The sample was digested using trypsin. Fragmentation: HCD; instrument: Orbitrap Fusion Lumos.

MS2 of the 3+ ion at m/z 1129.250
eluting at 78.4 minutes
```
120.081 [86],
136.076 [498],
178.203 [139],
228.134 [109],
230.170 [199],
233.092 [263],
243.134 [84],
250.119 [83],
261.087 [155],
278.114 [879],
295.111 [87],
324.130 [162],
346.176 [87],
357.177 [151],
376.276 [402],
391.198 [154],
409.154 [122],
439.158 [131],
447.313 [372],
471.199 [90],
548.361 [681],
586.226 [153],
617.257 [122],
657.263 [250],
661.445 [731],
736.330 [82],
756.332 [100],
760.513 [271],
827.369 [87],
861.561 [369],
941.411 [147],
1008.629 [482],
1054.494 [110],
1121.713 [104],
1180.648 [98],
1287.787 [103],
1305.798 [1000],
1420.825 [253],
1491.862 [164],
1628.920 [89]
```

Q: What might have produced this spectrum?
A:
  YNLENFM[+15.9949]VINAVAFDHADPSIFTVLTAK[+229.1629] (prob. 98%)

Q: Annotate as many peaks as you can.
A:
376.276 → y1
447.313 → y2
548.361 → y3
661.445 → y4
760.513 → y5
861.561 → y6
1008.629 → y7
1121.713 → y8
1305.798 → y10
1420.825 → y11
1491.862 → y12
1628.920 → y13
278.114 → b2
391.198 → b3
1287.787 → y10-H2O
261.087 → b2-NH3
617.257 → b5-NH3
250.119 → a2
228.134 → internal-NL
243.134 → internal-LE
295.111 → internal-FM[+15.9949]
324.130 → internal-DHA
357.177 → internal-NLE
409.154 → internal-NFM[+15.9949]
439.158 → internal-DHAD
471.199 → internal-AFDH
120.081 → F immonium
136.076 → Y immonium
230.170 → intact tag

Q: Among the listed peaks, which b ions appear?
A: b2 and b3.

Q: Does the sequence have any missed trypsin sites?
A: Missed cleavages: none.